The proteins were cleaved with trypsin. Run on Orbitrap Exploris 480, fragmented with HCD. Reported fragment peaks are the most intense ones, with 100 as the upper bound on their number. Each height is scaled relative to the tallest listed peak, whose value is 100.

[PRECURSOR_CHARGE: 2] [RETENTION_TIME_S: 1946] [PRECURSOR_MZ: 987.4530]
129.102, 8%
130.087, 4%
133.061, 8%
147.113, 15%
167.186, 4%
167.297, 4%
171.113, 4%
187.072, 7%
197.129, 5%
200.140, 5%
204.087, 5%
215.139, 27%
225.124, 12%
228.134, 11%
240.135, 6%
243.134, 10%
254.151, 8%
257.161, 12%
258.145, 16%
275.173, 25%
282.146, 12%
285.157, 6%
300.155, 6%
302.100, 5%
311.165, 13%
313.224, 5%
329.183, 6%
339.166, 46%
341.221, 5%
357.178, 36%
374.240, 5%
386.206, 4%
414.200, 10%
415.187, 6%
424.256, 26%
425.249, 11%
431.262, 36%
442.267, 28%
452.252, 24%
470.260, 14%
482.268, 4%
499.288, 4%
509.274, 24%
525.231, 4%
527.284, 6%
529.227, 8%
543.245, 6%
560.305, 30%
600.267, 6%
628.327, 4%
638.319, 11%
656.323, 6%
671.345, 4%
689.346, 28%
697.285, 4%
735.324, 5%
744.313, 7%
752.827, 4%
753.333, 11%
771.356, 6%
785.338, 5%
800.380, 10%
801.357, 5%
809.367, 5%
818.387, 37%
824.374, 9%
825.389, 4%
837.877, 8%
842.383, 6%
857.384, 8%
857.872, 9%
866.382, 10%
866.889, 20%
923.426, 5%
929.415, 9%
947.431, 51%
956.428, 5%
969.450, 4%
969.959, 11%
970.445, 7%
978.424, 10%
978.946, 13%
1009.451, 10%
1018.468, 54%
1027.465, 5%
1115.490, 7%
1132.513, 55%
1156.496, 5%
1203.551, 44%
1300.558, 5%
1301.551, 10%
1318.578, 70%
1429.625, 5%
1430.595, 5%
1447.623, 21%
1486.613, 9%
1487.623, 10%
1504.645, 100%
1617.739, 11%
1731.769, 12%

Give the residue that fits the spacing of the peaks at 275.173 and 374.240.
The observed gap, 99.067, agrees with the residue mass of valine (V), 99.068.

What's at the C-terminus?
Lysine [K].

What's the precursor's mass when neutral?
The calculation (m/z − 1.00728) × 2 returns 1972.891 Da.

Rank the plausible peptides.
* ELGGLGEDANAEEEEGVQK, probability 99%

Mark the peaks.
129.10 -> y1-H2O, 130.09 -> y1-NH3, 147.11 -> y1, 171.11 -> internal-LG, 187.07 -> internal-GE, 200.14 -> internal-VQ-CO, 215.14 -> a2, 225.12 -> b2-H2O, 228.13 -> internal-VQ, 243.13 -> b2, 257.16 -> y2-H2O, 258.15 -> y2-NH3, 275.17 -> y2, 282.15 -> b3-H2O, 285.16 -> internal-GVQ, 300.16 -> b3, 302.10 -> internal-GED, 329.18 -> a4, 339.17 -> b4-H2O, 341.22 -> internal-LGGL, 357.18 -> b4, 374.24 -> y3, 414.20 -> internal-EGVQ, 431.26 -> y4, 442.27 -> a5, 452.25 -> b5-H2O, 470.26 -> b5, 499.29 -> a6, 509.27 -> b6-H2O, 527.28 -> b6, 560.31 -> y5, 628.33 -> a7, 638.32 -> b7-H2O, 656.32 -> b7, 671.35 -> y6-H2O, 689.35 -> y6, 744.31 -> y14-NH3^2, 752.83 -> y14^2, 753.33 -> b8-H2O, 771.36 -> b8, 800.38 -> y7-H2O, 801.36 -> y7-NH3, 809.37 -> y15^2, 818.39 -> y7, 824.37 -> b9-H2O, 837.88 -> y16^2, 842.38 -> b9, 857.38 -> y17-H2O^2, 857.87 -> y17-NH3^2, 866.38 -> y17^2, 866.89 -> y17^2+i, 929.42 -> y8-H2O, 947.43 -> y8, 956.43 -> b10, 978.95 -> p-NH3^2, 1009.45 -> b11-H2O, 1018.47 -> y9, 1027.47 -> b11, 1115.49 -> y10-NH3, 1132.51 -> y10, 1203.55 -> y11, 1300.56 -> y12-H2O, 1301.55 -> y12-NH3, 1318.58 -> y12, 1429.63 -> y13-H2O, 1430.60 -> y13-NH3, 1447.62 -> y13, 1487.62 -> y14-NH3, 1504.65 -> y14, 1617.74 -> y15, 1731.77 -> y17

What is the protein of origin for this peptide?
Protein canopy homolog 3 (Cnpy3, Q9DAU1), residues 246 to 264.